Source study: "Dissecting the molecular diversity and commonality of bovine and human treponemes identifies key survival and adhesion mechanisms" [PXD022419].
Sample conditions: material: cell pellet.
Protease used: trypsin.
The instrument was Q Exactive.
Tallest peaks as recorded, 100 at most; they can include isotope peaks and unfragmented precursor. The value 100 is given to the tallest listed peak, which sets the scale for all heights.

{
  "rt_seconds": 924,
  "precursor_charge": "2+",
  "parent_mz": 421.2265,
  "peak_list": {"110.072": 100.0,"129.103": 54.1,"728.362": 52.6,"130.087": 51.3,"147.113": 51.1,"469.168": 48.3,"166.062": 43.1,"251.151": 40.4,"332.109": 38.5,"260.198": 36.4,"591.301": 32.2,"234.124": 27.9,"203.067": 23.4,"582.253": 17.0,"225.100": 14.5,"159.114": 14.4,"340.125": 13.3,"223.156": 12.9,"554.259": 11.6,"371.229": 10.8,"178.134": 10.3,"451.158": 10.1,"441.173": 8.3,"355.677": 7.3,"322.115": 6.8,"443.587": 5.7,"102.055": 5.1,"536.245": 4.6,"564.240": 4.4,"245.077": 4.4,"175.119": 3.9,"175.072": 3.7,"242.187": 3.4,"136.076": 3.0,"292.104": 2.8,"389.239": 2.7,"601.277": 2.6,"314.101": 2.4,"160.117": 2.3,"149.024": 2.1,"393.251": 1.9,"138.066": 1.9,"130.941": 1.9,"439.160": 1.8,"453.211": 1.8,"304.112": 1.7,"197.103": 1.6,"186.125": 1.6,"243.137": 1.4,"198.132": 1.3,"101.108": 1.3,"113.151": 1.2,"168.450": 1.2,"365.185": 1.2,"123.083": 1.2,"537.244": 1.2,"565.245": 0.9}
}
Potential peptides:
  IHSDEIK: 99%
Mods: none | Monoisotopic mass: 840.4341 Da | Mass error: +5.1 ppm | Intensity explained: 80% | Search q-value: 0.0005 | Source protein: Imidazolonepropionase (hutI, A0A0B7H2H9) | Order not fixed by the main ion series: S3-D4
Peak assignments:
imm. H	110.072
y1-18	129.103
y6	728.362
y1-17	130.087
y1	147.113
int HSDE	469.168
b2	251.151
int SDE	332.109
y2	260.198
y5	591.301
int SD	203.067
b5	582.253
int HS	225.100
int HSD	340.125
a2	223.156
a5	554.259
y3-18	371.229
y6-18(2+)	355.677
int HSD-18	322.115
imm. E	102.055
b5-18	564.240
int DE	245.077
int SD-28	175.072
y2-18	242.187
y3	389.239
int SDE-18	314.101
b4	453.211
int HS-28	197.103
int EI	243.137
imm. K	101.108
b5-18 iso1	565.245